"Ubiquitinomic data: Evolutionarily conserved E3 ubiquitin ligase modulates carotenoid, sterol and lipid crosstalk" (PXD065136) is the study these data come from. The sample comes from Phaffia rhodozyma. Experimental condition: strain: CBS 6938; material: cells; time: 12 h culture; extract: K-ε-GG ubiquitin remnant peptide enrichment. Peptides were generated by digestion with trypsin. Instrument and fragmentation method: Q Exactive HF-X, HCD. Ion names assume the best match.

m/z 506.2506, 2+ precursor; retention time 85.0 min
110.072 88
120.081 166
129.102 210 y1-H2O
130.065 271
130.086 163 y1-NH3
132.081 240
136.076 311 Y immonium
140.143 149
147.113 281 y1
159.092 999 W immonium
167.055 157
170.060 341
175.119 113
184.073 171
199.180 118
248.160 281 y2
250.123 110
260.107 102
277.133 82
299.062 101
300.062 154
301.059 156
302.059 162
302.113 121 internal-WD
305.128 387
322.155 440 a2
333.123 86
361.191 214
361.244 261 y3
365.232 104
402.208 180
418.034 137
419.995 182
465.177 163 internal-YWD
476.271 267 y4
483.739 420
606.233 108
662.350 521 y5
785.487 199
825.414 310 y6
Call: WYWDLTK (confident, 99%)
Mods: none; Chemical formula: C51H66N10O12; Theoretical neutral mass: 1010.4862 Da; Precursor error: +0.5 ppm; Matched intensity: 48%; Backbone bonds with an ion: 6 of 6; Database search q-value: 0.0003; Species: Phaffia rhodozyma; Observed mass: 1010.487 Da